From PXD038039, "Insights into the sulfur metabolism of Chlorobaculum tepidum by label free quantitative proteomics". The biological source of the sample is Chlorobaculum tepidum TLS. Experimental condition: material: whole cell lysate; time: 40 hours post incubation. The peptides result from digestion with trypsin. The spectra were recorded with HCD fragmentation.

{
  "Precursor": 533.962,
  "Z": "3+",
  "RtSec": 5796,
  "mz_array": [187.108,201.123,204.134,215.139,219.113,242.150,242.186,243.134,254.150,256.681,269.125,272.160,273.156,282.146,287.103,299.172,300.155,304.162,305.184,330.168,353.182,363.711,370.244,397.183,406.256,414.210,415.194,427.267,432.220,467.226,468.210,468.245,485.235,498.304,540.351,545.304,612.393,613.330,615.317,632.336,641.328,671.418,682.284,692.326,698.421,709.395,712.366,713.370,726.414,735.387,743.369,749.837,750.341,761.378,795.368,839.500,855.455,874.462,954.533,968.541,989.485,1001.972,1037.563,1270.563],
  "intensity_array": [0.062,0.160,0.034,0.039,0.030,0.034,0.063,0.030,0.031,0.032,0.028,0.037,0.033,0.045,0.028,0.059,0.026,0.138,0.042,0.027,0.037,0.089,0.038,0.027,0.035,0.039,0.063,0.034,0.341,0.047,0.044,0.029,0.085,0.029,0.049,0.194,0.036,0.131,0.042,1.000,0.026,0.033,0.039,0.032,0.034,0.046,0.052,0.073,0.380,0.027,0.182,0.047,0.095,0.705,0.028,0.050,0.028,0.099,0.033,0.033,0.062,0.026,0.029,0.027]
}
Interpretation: IKQGIADIESLQER 99%
Calculated monoisotopic mass: 1598.8628 Da
Explained intensity: 74%
Backbone bonds with an ion: 11 of 13
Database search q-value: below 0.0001
Protein's organism: Chlorobaculum tepidum
Observed mass: 1598.864 Da
Order not shown by the fragments: I1-K2, E13-R14
Peak assignments:
* 304.162 = y2
* 432.220 = y3
* 545.304 = y4
* 273.156 = y4(2+)
* 632.336 = y5
* 761.378 = y6
* 874.462 = y7
* 989.485 = y8
* 242.186 = b2
* 370.244 = b3
* 427.267 = b4
* 540.351 = b5
* 726.414 = b7
* 363.711 = b7(2+)
* 839.500 = b8
* 968.541 = b9
* 414.210 = y3-H2O
* 415.194 = y3-NH3
* 743.369 = y6-H2O
* 735.387 = y13-NH3(2+)
* 709.395 = b7-NH3
* 1037.563 = b10-H2O
* 698.421 = a7
* 201.123 = SL internal
* 215.139 = IE-CO internal
* 242.150 = LQ internal
* 243.134 = IE internal
* 299.172 = QGI internal
* 300.155 = IAD internal
* 330.168 = IES internal